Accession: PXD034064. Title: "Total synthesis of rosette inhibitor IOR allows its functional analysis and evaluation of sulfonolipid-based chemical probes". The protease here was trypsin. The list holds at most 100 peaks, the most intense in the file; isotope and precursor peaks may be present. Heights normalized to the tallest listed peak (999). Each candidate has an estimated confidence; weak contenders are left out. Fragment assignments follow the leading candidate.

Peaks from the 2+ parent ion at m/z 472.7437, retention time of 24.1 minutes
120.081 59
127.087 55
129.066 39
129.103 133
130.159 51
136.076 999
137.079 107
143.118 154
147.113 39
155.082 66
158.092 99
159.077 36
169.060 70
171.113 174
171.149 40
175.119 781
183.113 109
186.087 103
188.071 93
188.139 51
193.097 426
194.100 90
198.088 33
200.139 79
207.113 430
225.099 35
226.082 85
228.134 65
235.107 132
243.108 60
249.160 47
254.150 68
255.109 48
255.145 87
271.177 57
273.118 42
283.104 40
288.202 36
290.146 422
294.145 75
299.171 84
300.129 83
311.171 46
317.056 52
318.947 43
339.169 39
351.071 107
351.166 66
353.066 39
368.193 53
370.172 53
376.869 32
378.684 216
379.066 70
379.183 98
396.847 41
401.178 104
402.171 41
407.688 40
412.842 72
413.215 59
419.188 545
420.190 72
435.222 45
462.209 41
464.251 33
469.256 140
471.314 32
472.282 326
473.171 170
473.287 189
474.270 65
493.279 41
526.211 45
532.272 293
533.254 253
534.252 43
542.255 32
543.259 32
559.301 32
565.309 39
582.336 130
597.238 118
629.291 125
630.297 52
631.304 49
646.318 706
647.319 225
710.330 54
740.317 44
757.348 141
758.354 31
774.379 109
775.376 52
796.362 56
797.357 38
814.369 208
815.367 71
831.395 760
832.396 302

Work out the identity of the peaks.
143.12: a2
158.09: y1-NH3
171.11: b2
175.12: y1
186.09: GQ internal
200.14: NI-CO internal
228.13: NI internal
243.11: QN internal
271.18: a3
273.12: y2-NH3
290.15: y2
299.17: b3
300.13: GQN internal
378.68: y6-H2O 2+
379.18: y6-H2O 2+ iso1
401.18: y3-H2O
407.69: y7-NH3 2+
413.22: b4
419.19: y3
420.19: y3 iso1
532.27: y4
629.29: y5-NH3
630.30: y5-NH3 iso1
646.32: y5
647.32: y5 iso1
757.35: y6-NH3
758.35: y6-NH3 iso1
774.38: y6
775.38: y6 iso1
814.37: y7-NH3
815.37: y7-NH3 iso1
831.40: y7
832.40: y7 iso1

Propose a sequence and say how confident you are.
{"LGQNIEDR": "99%"}

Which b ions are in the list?
b2, b3 and b4.

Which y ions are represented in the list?
y1, y2, y3, y4, y5, y6 and y7.

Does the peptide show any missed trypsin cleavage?
Missed sites: 0.

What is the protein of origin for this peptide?
Acyl-CoA dehydrogenase (GCM10007049_11060, A0A918PSC5, Echinicola pacifica), residues 327 to 334.